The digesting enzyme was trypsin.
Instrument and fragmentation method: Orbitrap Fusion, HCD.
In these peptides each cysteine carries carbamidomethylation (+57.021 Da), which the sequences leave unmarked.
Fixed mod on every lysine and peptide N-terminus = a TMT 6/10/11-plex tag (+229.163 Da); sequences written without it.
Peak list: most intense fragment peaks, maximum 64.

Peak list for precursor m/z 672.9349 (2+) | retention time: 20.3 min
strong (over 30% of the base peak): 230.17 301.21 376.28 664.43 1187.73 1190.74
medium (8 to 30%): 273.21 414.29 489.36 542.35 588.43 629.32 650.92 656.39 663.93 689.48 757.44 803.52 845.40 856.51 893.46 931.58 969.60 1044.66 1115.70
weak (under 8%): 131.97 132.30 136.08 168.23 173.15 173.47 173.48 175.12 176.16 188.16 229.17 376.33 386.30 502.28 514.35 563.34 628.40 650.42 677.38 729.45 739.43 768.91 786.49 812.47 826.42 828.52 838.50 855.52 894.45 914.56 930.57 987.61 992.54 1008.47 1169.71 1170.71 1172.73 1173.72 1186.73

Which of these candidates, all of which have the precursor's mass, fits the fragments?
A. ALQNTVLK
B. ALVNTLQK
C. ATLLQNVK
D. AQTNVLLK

ALQNTVLK (A). The b and y ion matches total 14 for A, 6 for B, 4 for C and 6 for D.

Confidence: 0.99
Assigned peaks: y1 at 376.28 | y2 at 489.36 | y3 at 588.43 | y4 at 689.48 | y5 at 803.52 | y6 at 931.58 | y7 at 1044.66 | b1 at 301.21 | b2 at 414.29 | b3 at 542.35 | b4 at 656.39 | b5 at 757.44 | b6 at 856.51 | b7 at 969.60 | y5-NH3 at 786.49 | y6-NH3 at 914.56 | b5-H2O at 739.43 | b6-H2O at 838.50 | a1 at 273.21 | a2 at 386.30 | a3 at 514.35 | a4 at 628.40 | a5 at 729.45 | a6 at 828.52 | parent-H2O(2+) at 663.93 | parent-NH3(2+) at 664.43 | intact tag at 230.17